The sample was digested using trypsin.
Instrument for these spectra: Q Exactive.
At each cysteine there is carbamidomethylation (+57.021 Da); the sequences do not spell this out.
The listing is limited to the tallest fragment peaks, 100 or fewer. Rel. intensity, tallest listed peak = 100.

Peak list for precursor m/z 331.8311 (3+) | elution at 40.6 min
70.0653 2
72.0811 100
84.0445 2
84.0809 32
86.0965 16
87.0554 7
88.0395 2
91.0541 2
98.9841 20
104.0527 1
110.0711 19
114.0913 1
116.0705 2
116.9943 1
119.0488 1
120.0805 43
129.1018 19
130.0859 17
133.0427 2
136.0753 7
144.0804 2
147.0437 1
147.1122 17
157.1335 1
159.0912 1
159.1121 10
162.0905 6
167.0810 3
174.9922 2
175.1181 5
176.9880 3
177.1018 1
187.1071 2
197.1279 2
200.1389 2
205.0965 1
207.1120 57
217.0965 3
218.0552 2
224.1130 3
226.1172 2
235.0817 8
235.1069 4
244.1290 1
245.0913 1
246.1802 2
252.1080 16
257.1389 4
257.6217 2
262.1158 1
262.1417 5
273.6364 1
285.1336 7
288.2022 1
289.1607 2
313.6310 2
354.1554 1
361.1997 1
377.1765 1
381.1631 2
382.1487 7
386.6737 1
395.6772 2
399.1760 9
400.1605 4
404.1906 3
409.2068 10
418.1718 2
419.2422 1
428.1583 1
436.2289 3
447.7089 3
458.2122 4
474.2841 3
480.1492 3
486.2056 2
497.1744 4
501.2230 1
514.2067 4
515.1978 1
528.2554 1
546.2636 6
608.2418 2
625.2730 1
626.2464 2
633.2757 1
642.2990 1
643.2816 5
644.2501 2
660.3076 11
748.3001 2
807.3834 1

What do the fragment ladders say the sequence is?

Precursor: m/z 331.8311; charge: 3+; neutral mass: 992.471 Da.

Reading from the C-terminal end, the y series starts at water plus a proton (19.018):
y1 147.1122: +128.0944 = K
y2 262.1417: +115.0295 = D
y3 409.2068: +147.0651 = F
y4 546.2636: +137.0568 = H
y5 660.3076: +114.0440 = N
y6 807.3834: +147.0758 = F
From the last y ion to the intact peptide (MH+): 186.10 = a mass that would fit W, or S + V

Partial sequence: [186.10 Da]FNHFDK.

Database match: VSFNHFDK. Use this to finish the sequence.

VS weighs 186.100, for the gap of 186.10.
Its calculated mass is 992.472 Da, and the precursor gives 992.471.

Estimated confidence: 99%
Interpreted peaks: imm. V (72.08), imm. K-NH3 (84.08), imm. N (87.06), imm. D (88.04), imm. H (110.07), imm. F (120.08), y1-H2O (129.10), y1-NH3 (130.09), y1 (147.11), a2 (159.11), b2 (187.11), internal SF-CO (207.11), internal SF-H2O (217.10), internal NH-CO (224.11), internal SF (235.11), y2-H2O (244.13), internal NH (252.11), internal HF-CO (257.14), internal FN (262.12), y2 (262.14), y4^2 (273.64), internal HF (285.13), y6-NH3^2 (395.68), internal FNH (399.18), internal HFD (400.16), y6^2 (404.19), y3 (409.21), y7^2 (447.71), internal SFNH (486.21), internal NHFD (514.21), y4-H2O (528.26), y4 (546.26), y5-H2O (642.30), y5-NH3 (643.28), y5 (660.31), y6 (807.38)